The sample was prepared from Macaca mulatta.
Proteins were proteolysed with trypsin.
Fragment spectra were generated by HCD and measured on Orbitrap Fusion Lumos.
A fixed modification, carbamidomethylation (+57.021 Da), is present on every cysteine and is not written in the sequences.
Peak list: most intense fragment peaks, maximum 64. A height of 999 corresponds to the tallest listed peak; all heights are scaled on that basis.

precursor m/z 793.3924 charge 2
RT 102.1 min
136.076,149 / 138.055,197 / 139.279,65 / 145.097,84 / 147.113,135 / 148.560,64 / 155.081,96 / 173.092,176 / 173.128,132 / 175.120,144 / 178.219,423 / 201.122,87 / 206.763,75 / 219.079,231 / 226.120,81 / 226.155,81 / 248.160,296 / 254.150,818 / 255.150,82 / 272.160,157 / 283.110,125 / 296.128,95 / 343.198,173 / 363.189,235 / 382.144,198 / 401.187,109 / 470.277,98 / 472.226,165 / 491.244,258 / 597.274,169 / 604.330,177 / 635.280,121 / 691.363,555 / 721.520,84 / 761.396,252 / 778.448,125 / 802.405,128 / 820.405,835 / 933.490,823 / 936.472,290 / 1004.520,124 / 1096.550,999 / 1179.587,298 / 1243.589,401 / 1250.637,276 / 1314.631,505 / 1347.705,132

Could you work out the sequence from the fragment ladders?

The precursor m/z of 793.3924 at charge 2+ translates to a neutral mass of 1584.770 Da.

y-ion series, C-terminus onward, starting at 19.018 (water plus a proton):
y1 147.113: +128.095 = K
y2 248.160: +101.047 = T
y3 363.189: +115.029 = D
y4 491.244: +128.055 = Q
y5 604.330: +113.086 = L/I
y6 691.363: +87.033 = S
y7 820.405: +129.042 = E
y8 933.490: +113.085 = L/I
y9 1096.550: +163.060 = Y
y10 1243.589: +147.039 = M(+15.99)
y11 1314.631: +71.042 = A
The whole peptide (MH+) lies 271.15 above the last y ion, matching a gap, perhaps D + R

Here is the b series, read from the N-terminus and starting from a proton (1.007):
b2 173.092: +172.085 = a gap, perhaps A + T
b3 272.160: +99.068 = V
b4 343.198: +71.038 = A

So far the sequence reads [172.085 Da]VAM(+15.99)YLESLQDTK, with masses in place of the unread parts. L is written for L/I.

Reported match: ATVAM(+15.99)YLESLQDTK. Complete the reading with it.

172.085 Da is AT, whose residues add up to 172.085.
The peptide's calculated mass is 1584.771 Da.

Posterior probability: 99%
Explained peaks:
Y immonium: 136.076
a2: 145.097
y1: 147.113
b2-H2O: 155.081
b2: 173.092
internal TV-CO: 173.128
internal TV: 201.122
internal AM(+15.99): 219.079
y2: 248.160
b3-H2O: 254.150
b3: 272.160
b4: 343.198
y3: 363.189
internal AM(+15.99)Y: 382.144
b5-H2O: 472.226
y4: 491.244
y5: 604.330
b6-H2O: 635.280
y6: 691.363
p-CH4SO²⁺: 761.396
y7: 820.405
y8: 933.490
y9: 1096.550
y10-CH4SO: 1179.587
y10: 1243.589
y11: 1314.631